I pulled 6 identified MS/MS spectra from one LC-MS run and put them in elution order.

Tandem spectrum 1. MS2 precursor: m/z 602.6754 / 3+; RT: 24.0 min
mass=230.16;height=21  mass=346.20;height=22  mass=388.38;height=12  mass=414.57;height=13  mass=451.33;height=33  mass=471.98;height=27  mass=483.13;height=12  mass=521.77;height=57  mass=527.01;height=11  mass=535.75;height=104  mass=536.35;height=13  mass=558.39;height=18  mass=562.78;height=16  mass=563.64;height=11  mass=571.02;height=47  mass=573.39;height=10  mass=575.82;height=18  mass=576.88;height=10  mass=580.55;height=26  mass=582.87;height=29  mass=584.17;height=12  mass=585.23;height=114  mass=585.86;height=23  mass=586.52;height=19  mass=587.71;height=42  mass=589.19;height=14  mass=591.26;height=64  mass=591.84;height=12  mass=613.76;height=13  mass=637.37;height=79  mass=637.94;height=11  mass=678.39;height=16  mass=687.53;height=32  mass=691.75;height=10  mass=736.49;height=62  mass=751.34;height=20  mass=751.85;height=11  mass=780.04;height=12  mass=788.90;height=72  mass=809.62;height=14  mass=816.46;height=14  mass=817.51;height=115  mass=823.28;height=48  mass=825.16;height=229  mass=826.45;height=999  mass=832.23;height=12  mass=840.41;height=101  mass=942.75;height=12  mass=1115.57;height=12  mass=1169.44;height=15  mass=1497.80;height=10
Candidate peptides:
1. [+304.2071]-RTEHNQVGEK[+304.2071] [99%]
Chemical formula: C64[13C]14H130N20[15N]4O24
Share of listed intensity explained: 17%
Order not fixed by the main ion series: R1-E3, H4-N5
Fragment matches:
* 346.20 = b3^2
* 451.33 = y1
* 471.98 = b5^2
* 535.75 = b6^2
* 580.55 = y2
* 585.23 = b7^2
* 637.37 = y3
* 736.49 = y4

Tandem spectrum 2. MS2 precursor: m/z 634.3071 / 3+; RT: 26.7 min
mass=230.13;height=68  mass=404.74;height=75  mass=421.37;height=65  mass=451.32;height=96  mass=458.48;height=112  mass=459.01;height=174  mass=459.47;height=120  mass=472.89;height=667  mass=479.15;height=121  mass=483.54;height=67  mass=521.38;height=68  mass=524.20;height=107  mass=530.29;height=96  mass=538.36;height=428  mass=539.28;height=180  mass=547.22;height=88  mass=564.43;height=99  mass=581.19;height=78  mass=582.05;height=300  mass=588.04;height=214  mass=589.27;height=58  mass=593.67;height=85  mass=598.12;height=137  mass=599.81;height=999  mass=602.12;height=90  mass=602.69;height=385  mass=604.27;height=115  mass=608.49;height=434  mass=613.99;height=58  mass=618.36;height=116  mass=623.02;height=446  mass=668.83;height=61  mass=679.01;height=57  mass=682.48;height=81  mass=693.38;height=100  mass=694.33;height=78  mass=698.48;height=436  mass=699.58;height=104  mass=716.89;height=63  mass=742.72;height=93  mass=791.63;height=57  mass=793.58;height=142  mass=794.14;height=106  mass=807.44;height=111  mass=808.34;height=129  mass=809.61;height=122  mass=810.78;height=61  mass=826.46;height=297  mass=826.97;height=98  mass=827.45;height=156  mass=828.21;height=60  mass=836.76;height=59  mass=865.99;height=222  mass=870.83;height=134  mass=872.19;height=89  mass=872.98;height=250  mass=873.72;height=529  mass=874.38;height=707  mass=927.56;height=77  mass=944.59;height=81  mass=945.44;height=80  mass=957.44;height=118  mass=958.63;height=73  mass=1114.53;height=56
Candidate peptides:
1. [+304.2071]-NGGC[+57.0215]NHMQC[+57.0215]SK[+304.2071] [99%]
Chemical formula: C63[13C]14H127N21[15N]4O24S3
Share of listed intensity explained: 31%
Order not fixed by the main ion series: N1-C4
Fragment matches:
* 451.32 = y1
* 472.89 = b6^2
* 479.15 = y5^2
* 521.38 = y2-NH3
* 538.36 = y2
* 539.28 = y2 M+1
* 602.69 = b8^2
* 682.48 = b9^2
* 693.38 = b4
* 698.48 = y3
* 699.58 = y3 M+1
* 716.89 = b10-H2O^2
* 807.44 = b5
* 826.46 = y4
* 944.59 = b6
* 957.44 = y5
* 958.63 = y5 M+1

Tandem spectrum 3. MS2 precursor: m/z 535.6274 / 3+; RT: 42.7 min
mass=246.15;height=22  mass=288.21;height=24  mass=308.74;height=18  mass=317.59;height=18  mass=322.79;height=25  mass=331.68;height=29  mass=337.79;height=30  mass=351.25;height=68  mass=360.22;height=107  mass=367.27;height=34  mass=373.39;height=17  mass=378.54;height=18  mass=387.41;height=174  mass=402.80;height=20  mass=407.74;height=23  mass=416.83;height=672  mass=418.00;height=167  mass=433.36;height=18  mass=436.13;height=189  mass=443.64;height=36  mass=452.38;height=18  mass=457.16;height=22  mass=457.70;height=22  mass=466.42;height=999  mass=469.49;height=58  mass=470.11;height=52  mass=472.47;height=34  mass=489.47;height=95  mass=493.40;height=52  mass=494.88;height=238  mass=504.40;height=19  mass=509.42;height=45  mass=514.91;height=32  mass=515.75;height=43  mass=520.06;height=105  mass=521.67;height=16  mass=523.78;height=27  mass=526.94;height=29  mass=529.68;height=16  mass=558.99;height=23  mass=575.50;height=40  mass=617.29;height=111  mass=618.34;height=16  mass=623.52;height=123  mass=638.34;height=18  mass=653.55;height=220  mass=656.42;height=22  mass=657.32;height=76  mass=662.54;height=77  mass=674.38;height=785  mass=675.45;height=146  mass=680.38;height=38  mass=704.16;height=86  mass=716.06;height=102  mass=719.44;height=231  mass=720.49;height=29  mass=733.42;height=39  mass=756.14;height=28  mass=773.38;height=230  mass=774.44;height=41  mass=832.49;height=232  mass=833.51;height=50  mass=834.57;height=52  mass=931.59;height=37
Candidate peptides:
1. [+304.2071]-QAASGLVGQENAR [99%]
Chemical formula: C60[13C]7H114N20[15N]2O23
Share of listed intensity explained: 73%
Order not fixed by the main ion series: Q1-A3
Fragment matches:
* 246.15 = y2
* 337.79 = y6^2
* 360.22 = y3
* 387.41 = y7^2
* 416.83 = b6^2
* 466.42 = b7^2
* 472.47 = y9^2
* 494.88 = b8^2
* 515.75 = y10^2
* 558.99 = b9^2
* 575.50 = b3
* 617.29 = y5
* 618.34 = y5 M+1
* 623.52 = b10^2
* 657.32 = y6-NH3
* 662.54 = b4
* 674.38 = y6
* 675.45 = y6 M+1
* 680.38 = b11^2
* 716.06 = b12^2
* 719.44 = b5
* 720.49 = b5 M+1
* 773.38 = y7
* 774.44 = y7 M+1
* 832.49 = b6
* 833.51 = b6 M+1
* 931.59 = b7

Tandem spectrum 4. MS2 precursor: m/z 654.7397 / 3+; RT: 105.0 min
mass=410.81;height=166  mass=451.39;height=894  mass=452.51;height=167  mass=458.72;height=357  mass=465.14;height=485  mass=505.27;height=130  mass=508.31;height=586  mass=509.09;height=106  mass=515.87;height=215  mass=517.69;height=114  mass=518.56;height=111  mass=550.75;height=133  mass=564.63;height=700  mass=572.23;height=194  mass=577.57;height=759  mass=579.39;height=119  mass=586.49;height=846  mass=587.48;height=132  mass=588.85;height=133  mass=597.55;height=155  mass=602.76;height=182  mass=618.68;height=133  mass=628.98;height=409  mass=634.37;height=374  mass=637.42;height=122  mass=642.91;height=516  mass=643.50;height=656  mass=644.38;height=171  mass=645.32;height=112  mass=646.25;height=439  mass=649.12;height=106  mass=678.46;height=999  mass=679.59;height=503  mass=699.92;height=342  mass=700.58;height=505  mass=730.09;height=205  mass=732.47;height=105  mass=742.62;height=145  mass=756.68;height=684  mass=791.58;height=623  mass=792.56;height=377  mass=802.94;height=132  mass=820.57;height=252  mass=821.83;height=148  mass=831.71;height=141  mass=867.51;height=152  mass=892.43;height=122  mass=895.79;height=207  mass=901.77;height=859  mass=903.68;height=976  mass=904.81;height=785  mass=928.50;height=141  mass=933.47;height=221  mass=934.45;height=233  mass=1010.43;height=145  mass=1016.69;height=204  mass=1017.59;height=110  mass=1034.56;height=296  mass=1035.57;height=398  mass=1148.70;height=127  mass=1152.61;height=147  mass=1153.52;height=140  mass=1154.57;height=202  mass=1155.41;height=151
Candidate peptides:
1. [+304.2071]-SLPFALTHLNLK[+304.2071] [99%]
Chemical formula: C80[13C]14H154N18[15N]4O22
Share of listed intensity explained: 41%
Order not fixed by the main ion series: S1-A5, L6-T7
Fragment matches:
* 451.39 = y1
* 452.51 = y1 M+1
* 564.63 = y2
* 572.23 = y7^2
* 577.57 = b8-H2O^2
* 586.49 = b8^2
* 642.91 = b9^2
* 649.12 = prec-H2O^3
* 678.46 = y3
* 679.59 = y3 M+1
* 699.92 = b10^2
* 756.68 = b11^2
* 791.58 = y4
* 792.56 = y4 M+1
* 820.57 = b5
* 928.50 = y5
* 1016.69 = b7-H2O
* 1017.59 = b7-H2O M+1

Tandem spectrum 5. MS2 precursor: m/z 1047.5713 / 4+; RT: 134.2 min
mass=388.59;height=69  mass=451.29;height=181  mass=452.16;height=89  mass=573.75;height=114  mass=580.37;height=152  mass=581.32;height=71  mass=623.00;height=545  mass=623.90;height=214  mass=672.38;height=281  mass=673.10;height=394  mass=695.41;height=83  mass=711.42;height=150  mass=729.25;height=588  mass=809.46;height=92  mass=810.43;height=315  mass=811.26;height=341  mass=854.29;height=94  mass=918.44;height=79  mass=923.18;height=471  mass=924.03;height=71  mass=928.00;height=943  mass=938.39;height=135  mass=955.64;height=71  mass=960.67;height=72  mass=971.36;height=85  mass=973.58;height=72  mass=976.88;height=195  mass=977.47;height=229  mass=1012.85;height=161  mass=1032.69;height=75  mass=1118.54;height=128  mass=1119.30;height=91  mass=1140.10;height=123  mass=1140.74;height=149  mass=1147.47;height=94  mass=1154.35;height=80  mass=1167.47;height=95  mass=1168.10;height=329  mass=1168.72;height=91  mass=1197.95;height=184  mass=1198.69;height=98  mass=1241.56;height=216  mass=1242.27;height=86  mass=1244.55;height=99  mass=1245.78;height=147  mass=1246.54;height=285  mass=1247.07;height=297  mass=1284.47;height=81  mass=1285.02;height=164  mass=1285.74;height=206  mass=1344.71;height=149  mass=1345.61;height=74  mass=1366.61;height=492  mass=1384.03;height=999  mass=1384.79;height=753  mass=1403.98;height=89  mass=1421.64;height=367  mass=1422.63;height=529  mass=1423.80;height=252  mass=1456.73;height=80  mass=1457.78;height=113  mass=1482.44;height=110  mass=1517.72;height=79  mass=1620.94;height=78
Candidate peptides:
1. [+304.2071]-VSVEQIANVVLYSSDYYVK[+304.2071]PVASEETQEK[+304.2071] [99%]
Chemical formula: C170[13C]21H303N37[15N]6O60
Share of listed intensity explained: 48%
Order not fixed by the main ion series: V1-I6, A7-V9, P20-A22, S23-E24, T26-Q27
Fragment matches:
* 451.29 = y1
* 580.37 = y2
* 581.32 = y2 M+1
* 623.00 = b9^2
* 711.42 = y10^2
* 809.46 = y4
* 810.43 = b12^2
* 928.00 = y11^2
* 938.39 = y5
* 960.67 = b6
* 1118.54 = b17^2
* 1140.10 = y14^2
* 1154.35 = y7
* 1168.10 = b18^2
* 1197.95 = y15^2
* 1241.56 = y16^2
* 1244.55 = b9
* 1285.02 = y17^2
* 1366.61 = y18^2
* 1384.03 = b19^2
* 1421.64 = y10
* 1422.63 = y19^2
* 1456.73 = b11
* 1517.72 = b22^2

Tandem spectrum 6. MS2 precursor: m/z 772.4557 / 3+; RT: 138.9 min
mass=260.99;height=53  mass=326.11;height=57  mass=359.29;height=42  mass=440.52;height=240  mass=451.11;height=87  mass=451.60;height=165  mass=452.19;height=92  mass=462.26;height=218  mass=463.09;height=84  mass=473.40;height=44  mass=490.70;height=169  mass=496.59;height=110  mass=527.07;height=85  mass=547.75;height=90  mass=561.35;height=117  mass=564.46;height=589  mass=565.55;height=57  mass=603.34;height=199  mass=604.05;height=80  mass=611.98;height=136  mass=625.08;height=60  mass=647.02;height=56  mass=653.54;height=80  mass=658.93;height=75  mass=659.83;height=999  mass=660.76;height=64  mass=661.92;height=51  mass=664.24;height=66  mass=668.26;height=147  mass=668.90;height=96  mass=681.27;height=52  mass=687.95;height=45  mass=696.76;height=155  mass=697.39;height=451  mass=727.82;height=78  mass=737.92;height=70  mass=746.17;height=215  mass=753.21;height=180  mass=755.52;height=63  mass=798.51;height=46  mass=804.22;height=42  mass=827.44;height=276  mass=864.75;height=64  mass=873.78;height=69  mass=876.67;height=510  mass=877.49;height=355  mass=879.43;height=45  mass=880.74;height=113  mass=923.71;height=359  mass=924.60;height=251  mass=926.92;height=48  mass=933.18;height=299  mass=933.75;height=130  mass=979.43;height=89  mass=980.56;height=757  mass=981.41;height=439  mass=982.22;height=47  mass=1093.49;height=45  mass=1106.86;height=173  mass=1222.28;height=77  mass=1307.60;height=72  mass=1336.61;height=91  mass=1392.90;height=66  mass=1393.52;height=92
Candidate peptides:
1. [+304.2071]-FADAAVLETLGPYVLK[+304.2071] [99%]
Chemical formula: C97[13C]14H177N19[15N]4O29
Share of listed intensity explained: 55%
Order not fixed by the main ion series: A2-A4, A5-V6, L7-E8, P12-Y13
Fragment matches:
* 440.52 = b6^2
* 451.60 = y1
* 452.19 = b1
* 547.75 = y7^2
* 561.35 = b8^2
* 564.46 = y2
* 565.55 = y2 M+1
* 611.98 = b9^2
* 653.54 = y9-H2O^2
* 659.83 = b10-H2O^2
* 668.26 = b10^2
* 687.95 = b11-H2O^2
* 696.76 = b11^2
* 804.22 = y12^2
* 827.44 = b13^2
* 876.67 = b14^2
* 879.43 = b6
* 923.71 = y5
* 924.60 = y5 M+1
* 980.56 = y6
* 981.41 = y6 M+1
* 1392.90 = b11

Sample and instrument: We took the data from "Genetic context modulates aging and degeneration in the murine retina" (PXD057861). Taxon: Mus musculus. Sample conditions: material: retina; mixed conditions: nine mouse strains at 4, 12 and 18 months, both sexes, plus pooled carrier channel. The enzyme used for digestion was trypsin. MS/MS on Orbitrap Eclipse, fragmentation by CID. Fragment tolerance: 0.5 m/z.